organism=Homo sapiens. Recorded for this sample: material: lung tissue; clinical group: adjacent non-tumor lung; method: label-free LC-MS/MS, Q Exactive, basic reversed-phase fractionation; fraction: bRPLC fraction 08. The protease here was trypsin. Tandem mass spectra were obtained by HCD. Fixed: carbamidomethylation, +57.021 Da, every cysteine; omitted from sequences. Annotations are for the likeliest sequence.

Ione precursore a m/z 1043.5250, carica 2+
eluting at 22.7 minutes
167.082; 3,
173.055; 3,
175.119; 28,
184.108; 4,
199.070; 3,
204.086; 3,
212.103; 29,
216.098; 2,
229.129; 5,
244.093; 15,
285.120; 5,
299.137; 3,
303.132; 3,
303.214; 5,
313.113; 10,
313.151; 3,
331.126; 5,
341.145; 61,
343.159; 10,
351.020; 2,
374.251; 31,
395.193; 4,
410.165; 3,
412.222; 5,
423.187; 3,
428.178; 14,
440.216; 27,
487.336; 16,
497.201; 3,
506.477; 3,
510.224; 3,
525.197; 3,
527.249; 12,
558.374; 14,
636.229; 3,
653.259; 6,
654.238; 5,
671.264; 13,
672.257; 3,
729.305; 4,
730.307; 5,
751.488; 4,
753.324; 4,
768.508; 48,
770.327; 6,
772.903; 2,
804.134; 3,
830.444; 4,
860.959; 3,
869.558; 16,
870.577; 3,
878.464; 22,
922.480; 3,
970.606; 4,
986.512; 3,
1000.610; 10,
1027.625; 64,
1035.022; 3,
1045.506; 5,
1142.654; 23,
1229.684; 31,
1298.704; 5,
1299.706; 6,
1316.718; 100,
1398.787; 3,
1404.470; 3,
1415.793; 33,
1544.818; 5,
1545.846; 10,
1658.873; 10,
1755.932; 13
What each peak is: y1 (175.119) | y2 (303.214) | y3 (374.251) | y4 (487.336) | y5 (558.374) | y7 (768.508) | y8 (869.558) | y9 (970.606) | y10 (1027.625) | y11 (1142.654) | y12 (1229.684) | y13 (1316.718) | y14 (1415.793) | y15 (1544.818) | y16 (1658.873) | y17 (1755.932) | y17^2+ (878.464) | b2 (173.055) | b3 (244.093) | b4 (331.126) | b5 (428.178) | b7 (671.264) | b8 (770.327) | y7-NH3 (751.488) | y13-H2O (1298.704) | y13-NH3 (1299.706) | b4-H2O (313.113) | b5-H2O (410.165) | b6-NH3 (525.197) | b7-H2O (653.259) | b7-NH3 (654.238) | a3 (216.098) | a4 (303.132) | parent-NH3^2+ (1035.022) | PN-CO internal (184.108) | PN internal (212.103) | SPN internal (299.137) | GASP internal (313.151) | PNE internal (341.145) | NEV internal (343.159) | PNEV internal (440.216) | PNEVS internal (527.249)
Peptide: N[Deamidated]GASPNEVSSDGTTPLAIAKR
Chance of being right: 99%
Elemental formula: C86H144N26O34 | Error: +0.8 ppm | Measured neutral mass: 2085.035 Da | Order taken from the database: N1-G2, P15-L16